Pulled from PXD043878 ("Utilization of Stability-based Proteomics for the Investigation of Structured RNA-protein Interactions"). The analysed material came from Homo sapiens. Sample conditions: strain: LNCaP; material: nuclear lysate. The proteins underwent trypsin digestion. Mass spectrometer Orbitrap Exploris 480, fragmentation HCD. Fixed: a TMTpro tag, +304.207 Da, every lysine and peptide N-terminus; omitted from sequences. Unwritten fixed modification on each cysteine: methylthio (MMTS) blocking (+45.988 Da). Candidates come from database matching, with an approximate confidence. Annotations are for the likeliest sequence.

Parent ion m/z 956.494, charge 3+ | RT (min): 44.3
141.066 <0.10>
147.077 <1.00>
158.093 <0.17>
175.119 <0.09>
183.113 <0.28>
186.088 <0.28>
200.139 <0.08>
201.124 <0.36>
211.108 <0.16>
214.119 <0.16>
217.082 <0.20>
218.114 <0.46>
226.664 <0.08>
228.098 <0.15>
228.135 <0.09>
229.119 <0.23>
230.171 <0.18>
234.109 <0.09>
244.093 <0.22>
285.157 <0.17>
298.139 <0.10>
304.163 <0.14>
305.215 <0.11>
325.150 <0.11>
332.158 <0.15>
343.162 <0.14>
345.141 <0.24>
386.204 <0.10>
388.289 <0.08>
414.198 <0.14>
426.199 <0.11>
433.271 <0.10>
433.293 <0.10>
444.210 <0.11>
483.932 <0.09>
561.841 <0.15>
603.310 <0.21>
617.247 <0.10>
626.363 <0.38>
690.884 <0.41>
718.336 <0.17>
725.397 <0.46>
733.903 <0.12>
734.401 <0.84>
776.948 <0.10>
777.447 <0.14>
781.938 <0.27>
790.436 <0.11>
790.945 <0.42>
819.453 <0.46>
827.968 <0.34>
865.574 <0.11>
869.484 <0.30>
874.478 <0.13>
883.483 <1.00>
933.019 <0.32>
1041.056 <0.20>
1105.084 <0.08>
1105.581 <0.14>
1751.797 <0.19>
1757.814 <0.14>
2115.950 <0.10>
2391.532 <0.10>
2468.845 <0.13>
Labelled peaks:
147.077  y(1) +Q
218.114  y(2) +A
332.158  y(3) +N
433.271  b(1) +Q
865.574  b(2) +K
433.293  b(2)^2
561.841  b(4)^2 +QE
626.363  b(5)^2 +E
690.884  b(6)^2 +E
734.401  b(7)^2 +S
790.945  b(8)^2 +L
819.453  b(9)^2 +G
883.483  b(10)^2 +Q
933.019  b(11)^2 +V
1041.056  b(13)^2 +TD
1105.084  b(14)^2 +Q
414.198  y(4)-NH3
725.397  b(7)-H2O^2
781.938  b(8)-H2O^2
874.478  b(10)-H2O^2
158.093  internal GQ-CO
183.113  internal SL-H2O
186.088  internal GQ
200.139  internal QV-CO
201.124  internal SL
211.108  internal VE-H2O
214.119  internal VN
217.082  internal ES
228.135  internal QV
229.119  internal VE
244.093  internal DQ
285.157  internal GQV
343.162  internal DQV
345.141  internal TDQ
386.204  internal SLGQ
444.210  internal QVTD
305.215  intact tag
1105.581  b(14)^2+i
Proposed sequence: QKQEEESLGQVTDQVEVNAQ
Probability correct: 99%
Could also be: n/a
PTMs: only the fixed ones; Intensity explained: 75%; Bonds covered: 15 of 19; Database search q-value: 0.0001; Species: Homo sapiens